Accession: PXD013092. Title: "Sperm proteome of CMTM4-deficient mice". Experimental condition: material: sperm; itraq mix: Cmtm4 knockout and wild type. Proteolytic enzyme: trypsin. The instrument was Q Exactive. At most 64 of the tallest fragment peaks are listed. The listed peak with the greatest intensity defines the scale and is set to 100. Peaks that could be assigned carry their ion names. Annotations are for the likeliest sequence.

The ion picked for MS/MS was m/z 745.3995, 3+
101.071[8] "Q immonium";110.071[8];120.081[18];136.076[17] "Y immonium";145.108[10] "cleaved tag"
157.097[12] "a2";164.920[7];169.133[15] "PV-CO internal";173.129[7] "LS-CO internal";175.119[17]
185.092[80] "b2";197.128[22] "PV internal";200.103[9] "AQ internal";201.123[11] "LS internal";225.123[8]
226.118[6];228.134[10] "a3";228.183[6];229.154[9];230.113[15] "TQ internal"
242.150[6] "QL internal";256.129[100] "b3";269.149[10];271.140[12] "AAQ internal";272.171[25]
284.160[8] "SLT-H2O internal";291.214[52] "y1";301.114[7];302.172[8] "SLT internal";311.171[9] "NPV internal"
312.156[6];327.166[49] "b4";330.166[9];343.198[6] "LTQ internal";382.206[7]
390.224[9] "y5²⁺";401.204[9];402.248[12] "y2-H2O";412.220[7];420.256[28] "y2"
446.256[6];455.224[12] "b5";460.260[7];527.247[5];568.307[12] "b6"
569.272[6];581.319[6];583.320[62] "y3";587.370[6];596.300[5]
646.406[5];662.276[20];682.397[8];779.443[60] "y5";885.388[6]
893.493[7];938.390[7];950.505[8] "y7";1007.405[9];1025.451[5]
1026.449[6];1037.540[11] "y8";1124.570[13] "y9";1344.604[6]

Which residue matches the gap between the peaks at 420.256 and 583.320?
Measured gap 163.064 versus residue mass 163.063: a match to tyrosine (Y).

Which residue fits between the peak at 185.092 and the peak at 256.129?
Observed 71.037, residue mass 71.037, matched to alanine (A).

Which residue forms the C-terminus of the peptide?
Lysine, i.e. K.

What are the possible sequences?
[Acetyl]-AAAAQLSLTQLSSGNPVYEK[iTRAQ4plex]
How sure: 0.99
Close rivals: none in contention